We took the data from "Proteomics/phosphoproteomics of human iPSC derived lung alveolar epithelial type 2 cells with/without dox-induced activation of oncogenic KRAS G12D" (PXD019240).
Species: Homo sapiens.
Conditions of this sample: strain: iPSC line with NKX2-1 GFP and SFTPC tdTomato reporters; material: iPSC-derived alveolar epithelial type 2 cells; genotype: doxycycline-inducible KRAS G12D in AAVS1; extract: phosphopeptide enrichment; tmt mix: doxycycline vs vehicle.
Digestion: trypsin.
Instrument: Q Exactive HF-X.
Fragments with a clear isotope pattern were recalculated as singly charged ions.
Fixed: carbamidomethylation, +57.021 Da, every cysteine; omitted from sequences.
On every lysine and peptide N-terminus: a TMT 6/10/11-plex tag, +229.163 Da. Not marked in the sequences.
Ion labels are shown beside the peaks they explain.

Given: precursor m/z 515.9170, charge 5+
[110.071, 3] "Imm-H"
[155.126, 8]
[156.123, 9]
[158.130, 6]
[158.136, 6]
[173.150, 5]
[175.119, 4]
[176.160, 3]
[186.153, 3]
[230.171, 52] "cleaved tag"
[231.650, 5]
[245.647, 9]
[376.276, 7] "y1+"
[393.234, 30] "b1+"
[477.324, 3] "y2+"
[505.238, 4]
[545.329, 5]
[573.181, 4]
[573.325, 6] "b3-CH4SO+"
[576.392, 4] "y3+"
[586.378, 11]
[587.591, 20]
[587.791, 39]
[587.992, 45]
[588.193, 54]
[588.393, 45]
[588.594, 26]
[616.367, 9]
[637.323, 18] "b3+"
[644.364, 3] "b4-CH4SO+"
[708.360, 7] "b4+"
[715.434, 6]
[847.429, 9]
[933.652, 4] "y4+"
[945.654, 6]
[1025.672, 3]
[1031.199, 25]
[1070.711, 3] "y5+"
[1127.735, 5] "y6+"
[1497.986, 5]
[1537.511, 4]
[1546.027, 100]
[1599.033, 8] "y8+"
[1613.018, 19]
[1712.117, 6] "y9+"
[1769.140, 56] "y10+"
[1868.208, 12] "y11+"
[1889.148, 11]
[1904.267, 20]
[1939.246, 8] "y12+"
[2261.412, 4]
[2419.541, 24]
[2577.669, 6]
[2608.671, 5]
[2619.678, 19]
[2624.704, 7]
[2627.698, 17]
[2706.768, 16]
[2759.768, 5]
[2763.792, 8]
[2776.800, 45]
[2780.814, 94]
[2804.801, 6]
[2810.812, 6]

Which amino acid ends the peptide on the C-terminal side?
Lysine (K)

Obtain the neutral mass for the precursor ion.
By the relation M = (m/z − 1.00728) × 5, M is 2574.549 Da.

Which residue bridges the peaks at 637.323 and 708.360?
The peaks are 71.037 apart, matching alanine (A) with residue mass 71.037.

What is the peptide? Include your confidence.
YPM[Oxidation]AVGLNKGHKVTK
Conf.: 99%